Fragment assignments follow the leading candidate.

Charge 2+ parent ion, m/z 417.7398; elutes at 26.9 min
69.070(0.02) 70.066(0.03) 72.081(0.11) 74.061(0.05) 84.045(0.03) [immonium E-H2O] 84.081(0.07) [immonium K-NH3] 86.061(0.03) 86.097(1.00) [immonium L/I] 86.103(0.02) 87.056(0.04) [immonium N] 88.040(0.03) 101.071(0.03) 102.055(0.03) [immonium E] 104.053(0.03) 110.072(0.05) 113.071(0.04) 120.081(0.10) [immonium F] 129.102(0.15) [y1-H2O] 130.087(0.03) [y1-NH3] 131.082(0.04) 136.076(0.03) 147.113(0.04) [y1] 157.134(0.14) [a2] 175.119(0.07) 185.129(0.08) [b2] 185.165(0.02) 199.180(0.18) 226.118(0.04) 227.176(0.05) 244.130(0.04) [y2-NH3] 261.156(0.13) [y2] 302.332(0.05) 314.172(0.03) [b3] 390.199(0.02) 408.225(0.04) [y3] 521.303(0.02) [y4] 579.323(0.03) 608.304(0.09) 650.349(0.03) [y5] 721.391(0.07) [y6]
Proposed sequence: IAELFNK (prob. 95%)
Mods: none | Elemental formula: C39H63N9O11 | Precursor error: +0.4 ppm | Explained intensity: 66% | Bonds covered: 6 of 6 | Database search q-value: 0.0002 | Protein match: ATP-dependent carboxylate-amine ligase/ ATP-grasp domain protein (QR46_2920, A0A132NSM3)

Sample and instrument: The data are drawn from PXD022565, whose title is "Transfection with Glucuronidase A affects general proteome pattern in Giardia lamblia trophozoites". The sample was taken from Giardia duodenalis assemblage B. The study tests how stable transfection with a plasmid expressing a foreign gene (E. coli glucuronidase A, GusA, with a puromycin resistance marker) changes the whole proteome of Giardia lamblia WBC6 trophozoites. Untransfected and GusA-transfected trophozoites were compared by label-free shotgun proteomics with three biological replicates each and three repeat injections. Protease used: trypsin. Spectra were acquired by HCD fragmentation; the instrument was Q Exactive HF.